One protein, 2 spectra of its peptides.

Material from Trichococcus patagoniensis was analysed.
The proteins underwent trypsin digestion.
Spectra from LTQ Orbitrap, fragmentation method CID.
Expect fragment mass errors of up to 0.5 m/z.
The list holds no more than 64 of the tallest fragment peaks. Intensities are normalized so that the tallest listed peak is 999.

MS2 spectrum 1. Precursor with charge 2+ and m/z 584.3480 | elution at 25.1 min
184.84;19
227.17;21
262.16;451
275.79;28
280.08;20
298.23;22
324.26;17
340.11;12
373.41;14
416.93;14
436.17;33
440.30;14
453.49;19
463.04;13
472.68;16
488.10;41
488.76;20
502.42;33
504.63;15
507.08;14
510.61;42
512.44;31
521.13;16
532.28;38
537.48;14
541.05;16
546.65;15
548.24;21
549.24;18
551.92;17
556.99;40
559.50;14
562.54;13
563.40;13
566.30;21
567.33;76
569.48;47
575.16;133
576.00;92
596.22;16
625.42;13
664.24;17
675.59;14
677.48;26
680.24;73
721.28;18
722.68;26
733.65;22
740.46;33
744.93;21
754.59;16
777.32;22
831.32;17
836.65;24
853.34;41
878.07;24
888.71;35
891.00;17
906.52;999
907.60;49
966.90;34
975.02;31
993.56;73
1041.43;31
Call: SPLIRIPESR - confident
Ion assignments:
  262.16 y2 +SR
  488.10 y4 +PE
  298.23 b3 +SPL
  567.33 b5 +IR
  906.52 b8 +IPE
  993.56 b9 +S
  740.46 y6-NH3
  280.08 b3-H2O
  575.16 precursor-H2O^2
  907.60 b8 iso1

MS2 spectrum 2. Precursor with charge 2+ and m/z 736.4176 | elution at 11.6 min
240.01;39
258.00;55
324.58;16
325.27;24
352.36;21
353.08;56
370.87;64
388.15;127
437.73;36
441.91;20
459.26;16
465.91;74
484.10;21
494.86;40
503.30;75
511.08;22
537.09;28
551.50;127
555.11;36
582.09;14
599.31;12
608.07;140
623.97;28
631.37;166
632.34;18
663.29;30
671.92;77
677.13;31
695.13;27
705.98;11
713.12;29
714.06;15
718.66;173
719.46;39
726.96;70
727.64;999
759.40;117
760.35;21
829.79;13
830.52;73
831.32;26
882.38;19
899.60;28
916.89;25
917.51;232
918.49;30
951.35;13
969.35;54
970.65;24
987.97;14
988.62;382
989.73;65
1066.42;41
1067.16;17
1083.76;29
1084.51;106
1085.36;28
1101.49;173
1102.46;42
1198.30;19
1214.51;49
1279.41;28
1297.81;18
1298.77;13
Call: EQIIASAKKDNVR - confident
Ion assignments:
  388.15 y3 +NVR
  503.30 y4 +D
  631.37 y5 +K
  759.40 y6 +K
  830.52 y7 +A
  917.51 y8 +S
  988.62 y9 +A
  494.86 y9^2
  1101.49 y10 +I
  551.50 y10^2
  1214.51 y11 +I
  608.07 y11^2
  671.92 y12^2 +Q
  258.00 b2 +EQ
  484.10 b4 +II
  555.11 b5 +A
  713.12 b7 +SA
  969.35 b9 +KK
  1084.51 b10 +D
  240.01 b2-H2O
  353.08 b3-H2O
  537.09 b5-H2O
  1066.42 b10-H2O
  727.64 precursor-H2O^2
  632.34 y5 iso1
  714.06 b7 iso1
  760.35 y6 iso1
  831.32 y7 iso1
  918.49 y8 iso1
  989.73 y9 iso1
  1085.36 b10 iso1
  1102.46 y10 iso1

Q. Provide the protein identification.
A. Glutamine synthetase (C8U37_111101, A0A2T5IJL2).

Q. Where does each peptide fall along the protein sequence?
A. EQIIASAKKDNVR (7-19), SPLIRIPESR (317-326).

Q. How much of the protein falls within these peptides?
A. 23 of its 444 residues (5%).